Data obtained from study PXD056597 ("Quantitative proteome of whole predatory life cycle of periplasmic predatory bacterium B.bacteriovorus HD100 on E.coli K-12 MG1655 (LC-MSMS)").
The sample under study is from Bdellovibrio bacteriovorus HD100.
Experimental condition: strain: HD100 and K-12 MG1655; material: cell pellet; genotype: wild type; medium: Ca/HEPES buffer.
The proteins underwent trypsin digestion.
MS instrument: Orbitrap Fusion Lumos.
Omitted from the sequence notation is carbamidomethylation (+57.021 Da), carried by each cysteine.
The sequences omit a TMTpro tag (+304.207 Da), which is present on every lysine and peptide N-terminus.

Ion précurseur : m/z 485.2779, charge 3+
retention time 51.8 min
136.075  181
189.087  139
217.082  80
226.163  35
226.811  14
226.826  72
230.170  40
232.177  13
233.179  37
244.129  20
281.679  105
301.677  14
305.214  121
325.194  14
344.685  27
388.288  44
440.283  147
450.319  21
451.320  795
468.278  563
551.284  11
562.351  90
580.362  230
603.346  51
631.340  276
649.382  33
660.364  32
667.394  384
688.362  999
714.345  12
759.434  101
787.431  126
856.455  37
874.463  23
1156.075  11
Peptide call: YYGVSEK
Estimated confidence: high
Modified residues: only the fixed ones
Matched intensity: 94%
Bonds covered: 6 of 6
Protein: Small ribosomal subunit protein uS4A (rpsD1, Q6MJ35)
Location: 66-72
Measured neutral mass: 1452.812 Da
Order not shown by the fragments: none
Assigned peaks: y1 451.32, y1(2+) 226.16, y2 580.36, y3 667.39, b1 468.28, b2 631.34, b3 688.36, b4 787.43, b5 874.46, y2-H2O 562.35, y2-H2O(2+) 281.68, y3-H2O 649.38, y3-H2O(2+) 325.19, b5-H2O 856.46, a1 440.28, a2 603.35, a3 660.36, a4 759.43, int SE-CO 189.09, int SE 217.08, int GVS 244.13, imm Y 136.08, tag ion 305.21